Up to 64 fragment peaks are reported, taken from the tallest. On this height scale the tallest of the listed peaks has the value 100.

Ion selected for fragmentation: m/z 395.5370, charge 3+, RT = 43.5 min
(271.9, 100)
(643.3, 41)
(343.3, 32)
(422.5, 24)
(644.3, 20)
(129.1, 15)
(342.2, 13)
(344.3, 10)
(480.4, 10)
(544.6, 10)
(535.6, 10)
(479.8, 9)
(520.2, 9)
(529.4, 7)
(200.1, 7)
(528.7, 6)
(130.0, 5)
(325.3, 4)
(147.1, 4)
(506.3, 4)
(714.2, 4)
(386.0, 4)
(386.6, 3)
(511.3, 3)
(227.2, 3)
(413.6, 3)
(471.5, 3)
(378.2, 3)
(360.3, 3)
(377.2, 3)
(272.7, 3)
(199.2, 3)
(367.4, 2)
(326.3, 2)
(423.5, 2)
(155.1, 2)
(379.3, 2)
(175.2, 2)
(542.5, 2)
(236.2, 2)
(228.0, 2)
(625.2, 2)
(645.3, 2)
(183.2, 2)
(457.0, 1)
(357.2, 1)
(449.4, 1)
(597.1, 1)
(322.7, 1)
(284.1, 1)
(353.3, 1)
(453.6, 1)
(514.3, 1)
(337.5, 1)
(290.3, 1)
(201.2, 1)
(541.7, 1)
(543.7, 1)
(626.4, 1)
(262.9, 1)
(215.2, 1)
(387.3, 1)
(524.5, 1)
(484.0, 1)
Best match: PEDWDAKPVK
Posterior probability: 99%
Close rivals: none
Mods: none; Calculated mass: 1183.5873 Da; Precursor mass error: +1.5 ppm; Matched intensity: 68%; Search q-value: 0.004; Precursor neutral mass: 1183.589 Da; Termini: one end was not made by the enzyme
What each peak is:
(271.9, 100) <y5(2+)>
(643.3, 41) <b5>
(343.3, 32) <y3>
(422.5, 24) <y7(2+)>
(644.3, 20) <b5 M+1>
(129.1, 15) <y1-H2O>
(342.2, 13) <b3>
(344.3, 10) <?>
(480.4, 10) <?>
(544.6, 10) <y9(2+)>
(535.6, 10) <?>
(479.8, 9) <y8(2+)>
(520.2, 9) <b9(2+)>
(529.4, 7) <?>
(200.1, 7) <?>
(528.7, 6) <?>
(130.0, 5) <?>
(325.3, 4) <?>
(147.1, 4) <y1>
(506.3, 4) <?>
(714.2, 4) <b6>
(386.0, 4) <?>
(386.6, 3) <?>
(511.3, 3) <?>
(227.2, 3) <b2>
(413.6, 3) <?>
(471.5, 3) <y4>
(378.2, 3) <?>
(360.3, 3) <?>
(377.2, 3) <?>
(272.7, 3) <?>
(199.2, 3) <a2>
(367.4, 2) <?>
(326.3, 2) <?>
(423.5, 2) <?>
(155.1, 2) <?>
(379.3, 2) <?>
(175.2, 2) <?>
(542.5, 2) <?>
(236.2, 2) <?>
(228.0, 2) <?>
(625.2, 2) <?>
(645.3, 2) <?>
(183.2, 2) <?>
(457.0, 1) <?>
(357.2, 1) <?>
(449.4, 1) <?>
(597.1, 1) <?>
(322.7, 1) <?>
(284.1, 1) <?>
(353.3, 1) <?>
(453.6, 1) <?>
(514.3, 1) <?>
(337.5, 1) <?>
(290.3, 1) <?>
(201.2, 1) <?>
(541.7, 1) <?>
(543.7, 1) <?>
(626.4, 1) <?>
(262.9, 1) <?>
(215.2, 1) <?>
(387.3, 1) <?>
(524.5, 1) <?>
(484.0, 1) <?>

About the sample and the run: In terms of species, the sample is from Magallana gigas. Sample conditions: material: gill mitochondria. Protein digestion was performed with trypsin. Ions fragmented via CID. Fragment tolerance: 0.5 m/z.